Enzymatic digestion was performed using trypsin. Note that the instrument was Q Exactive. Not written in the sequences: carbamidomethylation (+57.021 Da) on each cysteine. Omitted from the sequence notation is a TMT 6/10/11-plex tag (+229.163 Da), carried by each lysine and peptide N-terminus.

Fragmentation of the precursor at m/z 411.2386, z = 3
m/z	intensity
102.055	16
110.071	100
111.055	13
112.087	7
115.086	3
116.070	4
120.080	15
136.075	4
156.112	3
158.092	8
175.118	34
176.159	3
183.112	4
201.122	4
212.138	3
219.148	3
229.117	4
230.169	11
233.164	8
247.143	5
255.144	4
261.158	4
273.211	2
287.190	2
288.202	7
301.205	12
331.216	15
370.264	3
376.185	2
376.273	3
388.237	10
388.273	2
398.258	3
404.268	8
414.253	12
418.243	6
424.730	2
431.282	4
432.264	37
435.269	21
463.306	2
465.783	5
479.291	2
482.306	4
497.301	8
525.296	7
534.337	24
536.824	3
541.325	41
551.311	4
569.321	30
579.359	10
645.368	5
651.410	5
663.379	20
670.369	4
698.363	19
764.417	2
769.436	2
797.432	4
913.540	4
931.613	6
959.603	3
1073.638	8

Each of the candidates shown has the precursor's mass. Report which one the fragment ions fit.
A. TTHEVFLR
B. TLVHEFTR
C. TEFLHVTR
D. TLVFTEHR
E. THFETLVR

A. Per candidate, the matched b and y ions number 10 for A, 2 for B, 2 for C, 2 for D and 3 for E.

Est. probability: 0.99
Peak identities: 110.071 is imm. H; 541.325 is a3; 432.264 is b2; 175.118 is y1; 569.321 is b3; 534.337 is y4; 435.269 is y3; 663.379 is y5; 698.363 is b4; 102.055 is imm. E; 120.080 is imm. F; 331.216 is b1; 414.253 is b2-H2O; 230.169 is tag ion; 233.164 is internal-FL-CO; 404.268 is a2; 158.092 is y1-NH3; 112.087 is imm. R-NH3; 288.202 is y2; 418.243 is y3-NH3; 247.143 is internal-VF; 645.368 is y5-H2O; 201.122 is internal-EV-CO; 670.369 is a4; 551.311 is b3-H2O; 261.158 is internal-FL; 797.432 is b5; 229.117 is internal-EV; 219.148 is internal-VF-CO; 769.436 is a5; 376.185 is internal-EVF